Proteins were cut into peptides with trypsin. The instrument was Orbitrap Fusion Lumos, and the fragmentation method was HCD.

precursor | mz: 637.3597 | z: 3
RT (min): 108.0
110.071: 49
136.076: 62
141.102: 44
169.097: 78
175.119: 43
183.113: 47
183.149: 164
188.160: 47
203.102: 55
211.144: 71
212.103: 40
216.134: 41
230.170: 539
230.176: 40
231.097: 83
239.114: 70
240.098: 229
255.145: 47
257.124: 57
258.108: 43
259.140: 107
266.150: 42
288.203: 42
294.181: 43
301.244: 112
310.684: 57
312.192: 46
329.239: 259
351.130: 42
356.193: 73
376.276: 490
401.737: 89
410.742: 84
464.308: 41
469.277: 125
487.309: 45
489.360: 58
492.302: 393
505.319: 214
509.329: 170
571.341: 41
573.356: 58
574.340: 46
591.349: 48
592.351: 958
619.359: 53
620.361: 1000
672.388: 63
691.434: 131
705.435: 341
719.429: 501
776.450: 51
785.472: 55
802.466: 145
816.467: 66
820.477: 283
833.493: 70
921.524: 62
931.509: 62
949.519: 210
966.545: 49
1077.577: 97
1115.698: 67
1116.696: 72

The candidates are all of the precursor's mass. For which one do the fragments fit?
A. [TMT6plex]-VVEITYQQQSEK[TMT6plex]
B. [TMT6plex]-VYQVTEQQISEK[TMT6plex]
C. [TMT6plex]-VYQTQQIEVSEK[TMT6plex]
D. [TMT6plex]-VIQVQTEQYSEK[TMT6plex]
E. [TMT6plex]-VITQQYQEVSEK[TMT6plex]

Option: B; peptide: [TMT6plex]-VYQVTEQQISEK[TMT6plex]. b and y ions that find a matching peak: 4 for A, 12 for B, 8 for C, 4 for D and 6 for E.

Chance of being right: 0.99
Fragment assignments: 136.076 is immonium Y; 203.102 is int TE-CO; 230.170 is cleaved tag; 231.097 is int TE; 240.098 is int EQ-H2O; 257.124 is int QQ; 258.108 is int EQ; 301.244 is a1; 329.239 is b1; 376.276 is y1; 464.308 is a2; 487.309 is y2-H2O; 492.302 is b2; 505.319 is y2; 574.340 is y3-H2O; 592.351 is y3; 620.361 is b3; 691.434 is a4; 705.435 is y4; 719.429 is b4; 802.466 is b5-H2O; 816.467 is y5-NH3; 820.477 is b5; 833.493 is y5; 921.524 is a6; 931.509 is b6-H2O; 949.519 is b6; 1077.577 is b7